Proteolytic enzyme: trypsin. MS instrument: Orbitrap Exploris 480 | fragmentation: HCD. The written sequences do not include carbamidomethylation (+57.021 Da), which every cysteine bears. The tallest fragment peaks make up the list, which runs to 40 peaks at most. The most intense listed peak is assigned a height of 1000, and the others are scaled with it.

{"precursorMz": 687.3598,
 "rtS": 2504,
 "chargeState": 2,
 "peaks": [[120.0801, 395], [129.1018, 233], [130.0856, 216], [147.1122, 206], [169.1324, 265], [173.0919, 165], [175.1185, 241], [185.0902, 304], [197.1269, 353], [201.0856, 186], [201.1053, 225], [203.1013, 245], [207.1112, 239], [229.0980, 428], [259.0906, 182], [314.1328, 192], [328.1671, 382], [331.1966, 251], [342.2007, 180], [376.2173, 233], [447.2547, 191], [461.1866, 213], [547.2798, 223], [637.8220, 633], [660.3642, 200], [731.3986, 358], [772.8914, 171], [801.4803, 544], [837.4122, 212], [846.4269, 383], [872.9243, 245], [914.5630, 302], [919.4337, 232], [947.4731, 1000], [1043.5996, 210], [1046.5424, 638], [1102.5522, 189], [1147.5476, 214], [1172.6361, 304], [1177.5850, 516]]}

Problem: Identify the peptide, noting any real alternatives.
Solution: VPMVTDALATAER
Confidence: confident, 99%

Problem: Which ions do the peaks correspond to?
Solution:
m/z 169.1324: a2
m/z 173.0919: internal AT
m/z 175.1185: y1
m/z 197.1269: b2
m/z 201.0856: internal AE
m/z 201.1053: internal PM-CO
m/z 229.0980: internal PM
m/z 328.1671: b3
m/z 547.2798: y5
m/z 637.8220: y12++
m/z 660.3642: y6
m/z 731.3986: y7
m/z 846.4269: y8
m/z 947.4731: y9
m/z 1046.5424: y10
m/z 1177.5850: y11

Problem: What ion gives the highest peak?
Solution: m/z 947.4731 represents y9, namely the last 9 residues (TDALATAER), charge 1+.

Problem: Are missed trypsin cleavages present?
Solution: No missed cleavages.